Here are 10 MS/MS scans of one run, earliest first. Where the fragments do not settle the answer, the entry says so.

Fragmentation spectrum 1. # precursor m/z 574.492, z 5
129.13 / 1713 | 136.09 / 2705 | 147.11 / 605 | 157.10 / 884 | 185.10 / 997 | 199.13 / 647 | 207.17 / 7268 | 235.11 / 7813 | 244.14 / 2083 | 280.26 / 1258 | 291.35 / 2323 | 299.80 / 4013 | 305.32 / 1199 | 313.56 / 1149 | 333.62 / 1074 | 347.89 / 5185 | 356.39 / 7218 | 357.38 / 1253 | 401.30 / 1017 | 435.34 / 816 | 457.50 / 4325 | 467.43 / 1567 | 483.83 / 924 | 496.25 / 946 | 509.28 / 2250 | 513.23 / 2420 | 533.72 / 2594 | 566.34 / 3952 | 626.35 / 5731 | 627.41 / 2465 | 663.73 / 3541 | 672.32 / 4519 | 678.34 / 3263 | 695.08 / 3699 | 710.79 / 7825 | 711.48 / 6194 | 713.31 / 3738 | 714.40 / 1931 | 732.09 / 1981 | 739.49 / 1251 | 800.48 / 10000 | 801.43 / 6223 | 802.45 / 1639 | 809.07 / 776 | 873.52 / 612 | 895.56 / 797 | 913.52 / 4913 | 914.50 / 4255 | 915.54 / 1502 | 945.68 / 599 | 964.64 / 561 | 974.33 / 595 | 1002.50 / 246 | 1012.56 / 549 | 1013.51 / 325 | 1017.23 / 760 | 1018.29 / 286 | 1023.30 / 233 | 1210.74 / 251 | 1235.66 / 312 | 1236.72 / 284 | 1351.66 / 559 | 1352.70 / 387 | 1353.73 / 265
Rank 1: FNHNLLPSETVHKPELSSKTPTS[+79.9663]PK
Est. probability: 85%
Could also be: FNHNLLPSETVHKPELSSKT[+79.9663]PTSPK, probability 5%
The peaks do not settle the modification site.
Modifications: phosphorylation on S23; From protein: Tight junction protein 1 (Tjp1, P39447); Residues the ladder does not order: F1-N4, P7-V11, H12-K13, P14-L16, S17-T20, P21-S23
Fragment matches under the best match: y1 +K 147.11; y2 +P 244.14; y5++ +PTS[+79.9663] 305.32; y9 1012.56; y12 +PEL 1351.66; y14++ +HK 809.07; y19+++ 710.79; b4 513.23; b5 +L 626.35; b5++ 313.56; b6 +L 739.49; y1-H2O 129.13; y3-H3PO4++ 157.10; b4-NH3 496.25; a8 895.56; b5 13C 627.41; y9 13C 1013.51; y12 13C 1352.70

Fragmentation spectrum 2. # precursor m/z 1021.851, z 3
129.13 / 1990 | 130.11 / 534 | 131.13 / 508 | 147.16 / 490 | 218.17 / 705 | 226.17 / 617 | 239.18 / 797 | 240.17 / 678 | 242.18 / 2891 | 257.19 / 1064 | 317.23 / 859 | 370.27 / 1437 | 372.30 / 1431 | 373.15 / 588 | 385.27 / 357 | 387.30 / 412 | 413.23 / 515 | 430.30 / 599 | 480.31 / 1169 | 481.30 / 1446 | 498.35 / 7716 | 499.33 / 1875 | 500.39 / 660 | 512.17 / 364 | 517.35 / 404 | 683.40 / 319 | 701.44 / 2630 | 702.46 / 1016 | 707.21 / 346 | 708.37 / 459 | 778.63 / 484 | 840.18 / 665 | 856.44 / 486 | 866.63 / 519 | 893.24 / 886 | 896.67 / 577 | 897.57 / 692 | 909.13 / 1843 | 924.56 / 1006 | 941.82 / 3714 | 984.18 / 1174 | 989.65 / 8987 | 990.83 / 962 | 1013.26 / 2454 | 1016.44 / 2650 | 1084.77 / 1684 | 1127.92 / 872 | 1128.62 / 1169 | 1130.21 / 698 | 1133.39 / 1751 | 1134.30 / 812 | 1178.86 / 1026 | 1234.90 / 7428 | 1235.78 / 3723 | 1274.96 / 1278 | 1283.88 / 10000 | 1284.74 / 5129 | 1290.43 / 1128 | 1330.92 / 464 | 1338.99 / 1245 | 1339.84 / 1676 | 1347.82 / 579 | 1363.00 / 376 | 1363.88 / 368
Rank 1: none found

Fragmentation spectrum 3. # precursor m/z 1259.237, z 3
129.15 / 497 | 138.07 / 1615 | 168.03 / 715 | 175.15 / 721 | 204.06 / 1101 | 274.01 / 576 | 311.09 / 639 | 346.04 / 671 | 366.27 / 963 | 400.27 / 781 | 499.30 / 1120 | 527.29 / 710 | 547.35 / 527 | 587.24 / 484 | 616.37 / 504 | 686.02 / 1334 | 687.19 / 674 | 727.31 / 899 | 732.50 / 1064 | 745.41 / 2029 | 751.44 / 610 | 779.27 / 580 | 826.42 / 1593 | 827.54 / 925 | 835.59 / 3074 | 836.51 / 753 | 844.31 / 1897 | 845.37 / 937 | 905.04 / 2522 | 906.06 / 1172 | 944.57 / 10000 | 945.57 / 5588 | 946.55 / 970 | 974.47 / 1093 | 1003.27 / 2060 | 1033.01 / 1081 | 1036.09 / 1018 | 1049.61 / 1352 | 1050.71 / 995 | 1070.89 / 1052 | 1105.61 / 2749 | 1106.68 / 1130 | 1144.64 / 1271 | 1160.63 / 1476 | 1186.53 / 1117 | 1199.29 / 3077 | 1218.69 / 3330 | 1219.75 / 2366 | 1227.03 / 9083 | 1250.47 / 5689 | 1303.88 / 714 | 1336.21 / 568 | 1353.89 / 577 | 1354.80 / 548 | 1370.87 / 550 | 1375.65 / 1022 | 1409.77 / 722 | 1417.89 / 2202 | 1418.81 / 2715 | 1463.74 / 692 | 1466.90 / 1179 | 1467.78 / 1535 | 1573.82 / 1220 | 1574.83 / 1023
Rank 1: AGAEASEEVPQTS[+79.9663]LSSARPGTPSDHQPQEATQFER
Est. probability: 35%
Could also be: AGAEASEEVPQTSLSSARPGT[+79.9663]PSDHQPQEATQFER, probability 25%; AGAEASEEVPQTSLS[+79.9663]SARPGTPSDHQPQEATQFER, probability 10%; AGAEASEEVPQTSLSS[+79.9663]ARPGTPSDHQPQEATQFER, probability 10%
The peaks do not settle the modification site.
Fragment matches under the best match: y1 +R 175.15; y6 751.44; y9 +PQE 1105.61; y11 +HQ 1370.87; y11++ 686.02; y14++ +PSD 835.59; y23++ 1303.88; y26++ +PQT 1466.90; b2 +AG 129.15; b5 +AEA 400.27; b7 +SE 616.37; b8 +E 745.41; b9 +V 844.31; y26-H3PO4++ 1417.89; b4-H2O 311.09; b8-H2O 727.31; b9-H2O 826.42; b27-H2O++ 1375.65; b20++ or b29-H2O+++ 1003.27; p-H3PO4+++ 1227.03; b9-H2O 13C 827.54; b9 13C 845.37; y9 13C 1106.68

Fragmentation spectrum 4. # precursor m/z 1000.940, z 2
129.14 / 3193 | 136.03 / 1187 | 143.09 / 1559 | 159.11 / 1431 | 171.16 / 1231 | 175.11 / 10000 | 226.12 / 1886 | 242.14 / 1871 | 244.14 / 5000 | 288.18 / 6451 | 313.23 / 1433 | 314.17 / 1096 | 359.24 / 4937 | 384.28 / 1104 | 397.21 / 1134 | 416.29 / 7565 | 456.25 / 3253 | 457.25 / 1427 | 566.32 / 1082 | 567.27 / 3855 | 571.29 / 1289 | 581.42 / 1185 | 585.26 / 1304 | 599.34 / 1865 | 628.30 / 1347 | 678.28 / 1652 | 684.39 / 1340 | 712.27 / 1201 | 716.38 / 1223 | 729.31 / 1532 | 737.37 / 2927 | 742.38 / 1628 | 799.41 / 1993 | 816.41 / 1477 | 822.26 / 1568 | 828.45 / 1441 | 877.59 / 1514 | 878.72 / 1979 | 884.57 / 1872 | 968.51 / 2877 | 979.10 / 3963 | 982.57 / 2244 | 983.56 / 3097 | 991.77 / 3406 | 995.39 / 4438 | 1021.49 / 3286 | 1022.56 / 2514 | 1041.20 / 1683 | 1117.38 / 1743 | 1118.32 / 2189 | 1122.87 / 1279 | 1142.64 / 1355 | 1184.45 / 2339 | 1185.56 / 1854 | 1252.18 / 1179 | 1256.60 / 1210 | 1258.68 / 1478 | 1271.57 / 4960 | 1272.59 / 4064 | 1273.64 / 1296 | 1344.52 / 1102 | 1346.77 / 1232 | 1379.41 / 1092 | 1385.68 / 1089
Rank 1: GLEDSNISYGSYEEPDPK isolated at M+1
Est. probability: 99%
Modifications: none; From protein: Transcription initiation factor TFIID subunit 1 (Taf1, Q80UV9); Residues the ladder does not order: G1-L2, E3-I7, G10-E13, P17-K18
Fragment matches: y2 +PK 244.14; y3 +D 359.24; y4 +P 456.25; y5 +E 585.26; y9 1021.49; y10 +Y 1184.45; y11 +S 1271.57; b2 +GL 171.16; b7 729.31; b8 +S 816.41; y1-H2O 129.14; y2-H2O 226.12; y5-H2O 567.27; b4-H2O 397.21; b6-NH3 599.34; b7-NH3 712.27; b8-NH3 799.41; a2 143.09; p-H2O++ 991.77; imm(Y) 136.03; y9 13C 1022.56; y10 13C 1185.56; y11 13C 1272.59

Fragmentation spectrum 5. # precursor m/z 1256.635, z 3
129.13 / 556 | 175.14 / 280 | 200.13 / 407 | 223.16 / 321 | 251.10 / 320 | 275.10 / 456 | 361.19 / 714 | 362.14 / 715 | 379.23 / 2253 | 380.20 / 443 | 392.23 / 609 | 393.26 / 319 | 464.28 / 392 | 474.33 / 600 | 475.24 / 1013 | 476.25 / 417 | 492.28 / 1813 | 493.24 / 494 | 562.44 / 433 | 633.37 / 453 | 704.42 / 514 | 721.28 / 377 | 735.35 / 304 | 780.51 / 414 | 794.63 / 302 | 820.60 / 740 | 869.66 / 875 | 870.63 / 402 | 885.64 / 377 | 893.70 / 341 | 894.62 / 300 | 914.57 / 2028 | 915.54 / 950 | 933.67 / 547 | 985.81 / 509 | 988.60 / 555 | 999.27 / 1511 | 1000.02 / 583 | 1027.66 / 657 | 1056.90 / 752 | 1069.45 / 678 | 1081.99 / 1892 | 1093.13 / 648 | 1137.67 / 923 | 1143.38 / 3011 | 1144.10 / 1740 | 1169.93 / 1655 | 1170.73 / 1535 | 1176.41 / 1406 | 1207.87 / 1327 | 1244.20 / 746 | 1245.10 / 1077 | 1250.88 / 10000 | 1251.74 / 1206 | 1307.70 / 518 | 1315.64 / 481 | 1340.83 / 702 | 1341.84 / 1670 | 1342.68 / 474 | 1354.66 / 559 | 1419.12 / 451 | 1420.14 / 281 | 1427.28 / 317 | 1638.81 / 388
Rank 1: QIHLPYFGQTAQSPSDMKPDGNAQQLPIAATSVGAK isolated at M+1
Est. probability: 80%
Could also be: QIHLPYFGQTAQSPSDMKPDGN[+0.9840]AQQLPIAATSVGAK, probability 5%
Either deamidation, or the instrument picked a heavier isotope.
Fragment matches under the best match: y3 +GAK 275.10; y6 +TSV 562.44; y7 +A 633.37; y8 +A 704.42; y10 +PI 914.57; y11 +L 1027.66; y14 +AQQ 1354.66; y18++ 869.66; y19++ +K 933.67; y20++ +M 999.27; y21++ +D 1056.90; y34+++ 1176.41; b3 +QIH 379.23; b4 +L 492.28; b26++ 1427.28; y1-H2O 129.13; y2-H2O 200.13; y12-H2O 1137.67; b3-H2O 361.19; b3-NH3 362.14; b4-H2O 474.33; b4-NH3 475.24; a4 464.28; b3 13C 380.20; b4-NH3 13C 476.25; b4 13C 493.24; y10 13C 915.54

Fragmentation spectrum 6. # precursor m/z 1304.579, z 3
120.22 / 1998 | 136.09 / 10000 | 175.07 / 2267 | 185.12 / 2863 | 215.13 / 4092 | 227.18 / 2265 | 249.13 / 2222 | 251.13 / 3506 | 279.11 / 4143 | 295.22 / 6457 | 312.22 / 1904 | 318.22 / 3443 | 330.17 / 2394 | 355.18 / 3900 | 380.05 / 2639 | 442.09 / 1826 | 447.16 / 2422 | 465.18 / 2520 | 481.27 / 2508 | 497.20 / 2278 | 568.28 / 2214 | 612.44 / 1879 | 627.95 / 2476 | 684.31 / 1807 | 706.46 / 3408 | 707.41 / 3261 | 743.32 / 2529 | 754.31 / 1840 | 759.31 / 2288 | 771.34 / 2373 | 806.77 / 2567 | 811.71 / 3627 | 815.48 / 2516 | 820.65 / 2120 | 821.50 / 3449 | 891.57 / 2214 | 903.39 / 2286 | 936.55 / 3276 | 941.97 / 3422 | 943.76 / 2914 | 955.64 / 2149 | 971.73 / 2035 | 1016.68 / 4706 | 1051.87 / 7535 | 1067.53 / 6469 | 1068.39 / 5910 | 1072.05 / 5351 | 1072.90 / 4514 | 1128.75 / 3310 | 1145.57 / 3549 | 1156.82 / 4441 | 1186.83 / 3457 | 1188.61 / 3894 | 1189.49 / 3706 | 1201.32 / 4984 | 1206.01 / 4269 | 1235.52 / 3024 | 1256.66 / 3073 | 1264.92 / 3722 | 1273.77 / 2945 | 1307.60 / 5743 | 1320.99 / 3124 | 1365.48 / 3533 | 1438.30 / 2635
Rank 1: ELSPEQSTAGKPSDGSSALDRASQEDETYDFTTDYI isolated at M+1
Est. probability: 80%
Could also be: ELSPEQSTAGKPSDGSSALDRASQ[+0.9840]EDETYDFTTDYI, probability 5%
Either deamidation, or the instrument picked a heavier isotope.
From protein: Guanine nucleotide-binding protein-like 3 (Gnl3, Q8CI11)
Fragment matches under the best match: y2 +YI 295.22; y5 +TTD 612.44; y6 +F 759.31; b3 +ELS 330.17; b6 +PEQ 684.31; b7 +S 771.34; b25++ 1264.92; b3-H2O 312.22; b7-NH3 754.31; a2 215.13; a7 or b15++ 743.32; imm(F) 120.22; imm(Y) 136.09

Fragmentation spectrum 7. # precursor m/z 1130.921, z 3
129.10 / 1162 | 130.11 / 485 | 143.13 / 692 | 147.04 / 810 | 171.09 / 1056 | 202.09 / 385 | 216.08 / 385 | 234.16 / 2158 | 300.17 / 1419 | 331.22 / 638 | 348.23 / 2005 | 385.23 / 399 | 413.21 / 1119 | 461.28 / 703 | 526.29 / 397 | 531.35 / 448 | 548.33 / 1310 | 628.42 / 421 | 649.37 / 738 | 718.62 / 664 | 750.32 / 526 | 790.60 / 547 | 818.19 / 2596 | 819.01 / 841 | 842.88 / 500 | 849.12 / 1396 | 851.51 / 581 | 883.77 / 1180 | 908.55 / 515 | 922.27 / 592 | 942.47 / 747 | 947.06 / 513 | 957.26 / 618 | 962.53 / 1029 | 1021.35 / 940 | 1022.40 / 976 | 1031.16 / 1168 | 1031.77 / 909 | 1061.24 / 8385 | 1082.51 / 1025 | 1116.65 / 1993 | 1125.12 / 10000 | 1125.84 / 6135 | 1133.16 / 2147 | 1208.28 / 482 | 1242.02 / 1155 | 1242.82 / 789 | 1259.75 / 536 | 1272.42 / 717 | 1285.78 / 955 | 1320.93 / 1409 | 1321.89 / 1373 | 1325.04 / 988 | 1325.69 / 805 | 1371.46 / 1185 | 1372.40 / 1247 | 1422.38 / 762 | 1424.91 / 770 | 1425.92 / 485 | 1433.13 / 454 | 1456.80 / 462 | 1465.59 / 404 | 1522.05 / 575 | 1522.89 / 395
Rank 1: GLEILTDMSRPVQ[+0.9840]LSDRETLLNSATTSLNSK
Est. probability: 80%
Fragment matches: y1 +K 147.04; y2 +S 234.16; y3 +N 348.23; y4 +L 461.28; y5 +S 548.33; y6 +T 649.37; y7 +T 750.32; y9 +SA 908.55; y10 +N 1022.40; y15++ 818.19; y23++ 1259.75; y24++ +M 1325.04; y24+++ 883.77; y25+++ +D 922.27; y26++ +T 1433.13; b2 +GL 171.09; b3 +E 300.17; b4 +I 413.21; b5 +L 526.29; b10 1116.65; b17++ 957.26; b18++ +E 1021.35; b22++ 1242.02; b23++ +S 1285.78; b26++ +ATT 1422.38; b30+++ 1082.51; y1-H2O 129.10; y2-H2O 216.08; y3-NH3 331.22; y5-NH3 531.35; b9-H2O 942.47; b27-H2O++ 1456.80; a2 143.13; a4 385.23; y19-H2O++ or y28+++ 1031.16; p-H2O+++ 1125.12

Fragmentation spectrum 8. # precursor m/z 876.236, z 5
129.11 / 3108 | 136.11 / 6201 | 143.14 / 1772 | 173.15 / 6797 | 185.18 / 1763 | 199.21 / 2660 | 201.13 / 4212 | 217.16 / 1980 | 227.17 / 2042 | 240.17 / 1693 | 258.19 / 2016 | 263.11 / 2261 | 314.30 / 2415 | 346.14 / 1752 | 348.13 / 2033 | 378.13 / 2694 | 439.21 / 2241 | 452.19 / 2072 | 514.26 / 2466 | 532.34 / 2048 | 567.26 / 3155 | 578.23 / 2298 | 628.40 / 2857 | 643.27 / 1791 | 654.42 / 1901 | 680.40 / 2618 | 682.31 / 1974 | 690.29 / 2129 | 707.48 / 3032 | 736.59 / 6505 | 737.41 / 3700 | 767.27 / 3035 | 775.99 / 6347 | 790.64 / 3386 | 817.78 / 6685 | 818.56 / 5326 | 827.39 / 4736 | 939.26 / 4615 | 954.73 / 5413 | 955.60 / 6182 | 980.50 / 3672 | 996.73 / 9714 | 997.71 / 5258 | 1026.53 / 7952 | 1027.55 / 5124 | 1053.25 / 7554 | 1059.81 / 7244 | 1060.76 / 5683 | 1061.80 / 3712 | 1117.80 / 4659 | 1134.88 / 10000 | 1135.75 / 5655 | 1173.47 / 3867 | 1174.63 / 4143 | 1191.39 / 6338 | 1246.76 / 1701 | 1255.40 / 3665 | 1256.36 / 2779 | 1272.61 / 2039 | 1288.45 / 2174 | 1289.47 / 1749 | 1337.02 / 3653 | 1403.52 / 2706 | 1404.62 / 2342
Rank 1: GLVQNDFAGISEEQCLYQIYIDELYGGLQRPSEDEKKK isolated at M+1
Est. probability: 80%
Could also be: GLVQN[+0.9840]DFAGISEEQCLYQIYIDELYGGLQRPSEDEKKK, probability 5%
Either deamidation, or the instrument picked a heavier isotope.
From protein: CLK4-associating serine/arginine rich protein (Clasrp, Q8CFC7)
Fragment matches under the best match: y4 532.34; y13++ 736.59; y16++ +ELY 939.26; y17++ +D 996.73; y18++ +I 1053.25; y19++ +Y 1134.88; y20++ +I 1191.39; y21++ +Q 1255.40; y22++ +Y 1337.02; b6++ 314.30; y1-H2O 129.11; y2-NH3 258.19; y4-H2O 514.26; b8-H2O 827.39; a2 143.14; imm(Y) 136.11

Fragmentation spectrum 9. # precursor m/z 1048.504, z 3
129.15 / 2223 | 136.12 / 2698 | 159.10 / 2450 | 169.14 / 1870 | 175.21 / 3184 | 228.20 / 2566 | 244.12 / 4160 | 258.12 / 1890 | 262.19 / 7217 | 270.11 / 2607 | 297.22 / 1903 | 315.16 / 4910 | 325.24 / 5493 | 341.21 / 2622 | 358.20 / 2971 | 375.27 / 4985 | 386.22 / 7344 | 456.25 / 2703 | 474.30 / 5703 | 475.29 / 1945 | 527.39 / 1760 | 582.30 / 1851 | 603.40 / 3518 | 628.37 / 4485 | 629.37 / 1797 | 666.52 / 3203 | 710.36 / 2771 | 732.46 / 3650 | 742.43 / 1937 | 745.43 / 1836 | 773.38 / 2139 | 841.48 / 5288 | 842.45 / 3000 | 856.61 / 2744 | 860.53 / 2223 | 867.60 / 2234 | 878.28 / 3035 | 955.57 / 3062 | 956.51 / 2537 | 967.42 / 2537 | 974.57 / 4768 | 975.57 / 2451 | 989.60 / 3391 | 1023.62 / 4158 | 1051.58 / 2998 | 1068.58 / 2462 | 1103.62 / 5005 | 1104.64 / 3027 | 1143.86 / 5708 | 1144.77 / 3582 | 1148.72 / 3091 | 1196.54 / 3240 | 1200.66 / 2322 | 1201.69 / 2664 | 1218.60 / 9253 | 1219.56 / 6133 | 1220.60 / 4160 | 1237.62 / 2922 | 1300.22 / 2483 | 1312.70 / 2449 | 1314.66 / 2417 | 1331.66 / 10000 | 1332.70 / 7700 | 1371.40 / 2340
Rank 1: GDAAAPVQM[+15.9949]PITWDENVLDENQEEVISR isolated at M+1
Est. probability: 75%
Could also be: GDAAAPVQM[+15.9949]PITWDEN[+0.9840]VLDENQEEVISR, probability 5%
Either deamidation, or the instrument picked a heavier isotope.
From protein: Centrosome-associated protein ALMS1 (Alms1, Q8K4E0)
Fragment matches under the best match: y1 +R 175.21; y2 +S 262.19; y3 +I 375.27; y4 +V 474.30; y5 +E 603.40; y6 +E 732.46; y7 +Q 860.53; y8 +N 974.57; y9 +E 1103.62; y10 +D 1218.60; y11 +L 1331.66; y11++ 666.52; y13++ +NV 773.38; y19++ 1143.86; b3 +GDA 244.12; b4 +A 315.16; b5 +A 386.22; b7 +PV 582.30; b8 +Q 710.36; y4-H2O 456.25; y10-H2O 1200.66; y11-NH3 1314.66; b4-H2O 297.22; y3-NH3 or a5 358.20; imm(W) 159.10; y4 13C 475.29; y8 13C 975.57; y9 13C 1104.64; y10 13C 1219.56; y11 13C 1332.70

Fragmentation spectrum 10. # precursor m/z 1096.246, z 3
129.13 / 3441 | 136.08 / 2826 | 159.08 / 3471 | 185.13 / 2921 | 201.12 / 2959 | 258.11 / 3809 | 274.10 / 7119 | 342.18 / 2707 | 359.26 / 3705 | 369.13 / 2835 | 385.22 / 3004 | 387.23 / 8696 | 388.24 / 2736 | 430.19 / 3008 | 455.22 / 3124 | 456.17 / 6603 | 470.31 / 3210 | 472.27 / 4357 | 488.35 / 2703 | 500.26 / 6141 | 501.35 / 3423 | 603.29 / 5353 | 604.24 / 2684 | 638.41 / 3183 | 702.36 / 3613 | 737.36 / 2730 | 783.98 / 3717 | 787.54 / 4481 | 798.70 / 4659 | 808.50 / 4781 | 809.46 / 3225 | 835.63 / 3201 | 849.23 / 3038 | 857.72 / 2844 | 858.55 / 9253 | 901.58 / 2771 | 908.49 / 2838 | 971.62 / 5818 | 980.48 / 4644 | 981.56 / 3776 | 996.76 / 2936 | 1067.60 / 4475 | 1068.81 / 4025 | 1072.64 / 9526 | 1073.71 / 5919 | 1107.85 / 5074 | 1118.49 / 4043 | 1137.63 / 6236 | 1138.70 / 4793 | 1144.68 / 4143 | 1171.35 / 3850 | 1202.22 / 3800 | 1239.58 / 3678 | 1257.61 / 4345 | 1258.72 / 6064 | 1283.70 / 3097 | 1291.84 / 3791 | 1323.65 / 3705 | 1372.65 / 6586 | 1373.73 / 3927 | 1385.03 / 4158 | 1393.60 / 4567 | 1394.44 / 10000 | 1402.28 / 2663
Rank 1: SGELLPGDRLVSVNEFSLDNATLAEAVEVLK isolated at M+1
Est. probability: 95%
Modifications: none; From protein: InaD-like protein (Patj, Q63ZW7); Residues the ladder does not order: S1-E3, P6-V11, S12-V13, N14-E15, S17-L18, N20-A21, E25-V27, V29-K31
Fragment matches: y3 +VLK 359.26; y4 +E 488.35; y7 +EAV 787.54; y8 +A 858.55; y9 +L 971.62; y10 +T 1072.64; y12 +NA 1257.61; y13 +D 1372.65; y26++ 1393.60; b3 +SGE 274.10; b4 +L 387.23; b5 +L 500.26; b11 1137.63; b13 +SV 1323.65; b15++ +NE 783.98; b16++ +F 857.72; b21++ 1107.85; y1-H2O 129.13; y3-NH3 342.18; b4-H2O 369.13; b9-NH3 908.49; b4 13C 388.24; y10 13C 1073.71; b11 13C 1138.70; y13 13C 1373.73

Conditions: The sample originates from Mus musculus. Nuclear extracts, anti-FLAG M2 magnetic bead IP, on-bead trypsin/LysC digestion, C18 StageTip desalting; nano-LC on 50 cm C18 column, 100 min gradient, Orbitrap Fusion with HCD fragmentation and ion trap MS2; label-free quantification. Protease for the digest: trypsin. Peptides were fragmented with HCD and the spectra were recorded on Orbitrap Fusion. Fragment m/z values are accurate only to about 0.5.